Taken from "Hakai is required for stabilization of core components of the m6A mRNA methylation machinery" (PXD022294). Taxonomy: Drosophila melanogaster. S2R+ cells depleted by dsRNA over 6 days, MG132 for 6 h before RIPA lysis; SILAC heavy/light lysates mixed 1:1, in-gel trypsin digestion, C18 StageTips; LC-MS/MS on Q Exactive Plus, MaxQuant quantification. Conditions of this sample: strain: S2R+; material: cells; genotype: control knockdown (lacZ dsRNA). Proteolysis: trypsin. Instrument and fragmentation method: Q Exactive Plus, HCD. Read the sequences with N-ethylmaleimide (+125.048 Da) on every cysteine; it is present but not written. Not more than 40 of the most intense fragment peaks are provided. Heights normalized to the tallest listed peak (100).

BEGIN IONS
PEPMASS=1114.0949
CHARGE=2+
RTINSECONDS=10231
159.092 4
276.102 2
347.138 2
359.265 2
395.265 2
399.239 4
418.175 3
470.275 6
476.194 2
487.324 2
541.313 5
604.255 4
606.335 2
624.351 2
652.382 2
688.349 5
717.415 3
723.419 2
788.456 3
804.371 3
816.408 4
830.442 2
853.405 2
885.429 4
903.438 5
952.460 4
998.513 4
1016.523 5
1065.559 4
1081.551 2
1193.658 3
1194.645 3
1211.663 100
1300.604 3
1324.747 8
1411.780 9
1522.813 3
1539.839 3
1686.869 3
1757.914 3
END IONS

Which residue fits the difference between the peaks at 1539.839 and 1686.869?
The difference is 147.030, which corresponds to methionine (M) with oxidation, residue mass 147.035.

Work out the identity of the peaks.
y3 = 359.265, y4 = 487.324, y6 = 717.415, y7 = 788.456, y11 = 1211.663, y11++ = 606.335, y12 = 1324.747, y13 = 1411.780, y14 = 1539.839, y15 = 1686.869, y16 = 1757.914, b3 = 399.239, b4 = 470.275, b5 = 541.313, b6 = 688.349, b7 = 816.408, b8 = 903.438, b9 = 1016.523, y11-H2O = 1193.658, y11-NH3 = 1194.645, y14-NH3 = 1522.813, b6-CH4SO = 624.351, b8-H2O = 885.429, b9-H2O = 998.513, int M(ox)Q = 276.102, int AM(ox)Q = 347.138, int AAM(ox)Q = 418.175, int WAAM(ox) = 476.194, imm(W) = 159.092

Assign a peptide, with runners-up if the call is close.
{"LVWAAM(ox)QSLPPTQATEQVLK": 0.99}

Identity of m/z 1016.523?
m/z 1016.523 is assigned as b9, that is, the first 9 residues (LVWAAMQSL), charge 1+.

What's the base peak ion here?
The signal at m/z 1211.663 is annotated y11: the last 11 residues (PPTQATEQVLK), charge 1+.

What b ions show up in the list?
b3, b4, b5, b6, b7, b8 and b9.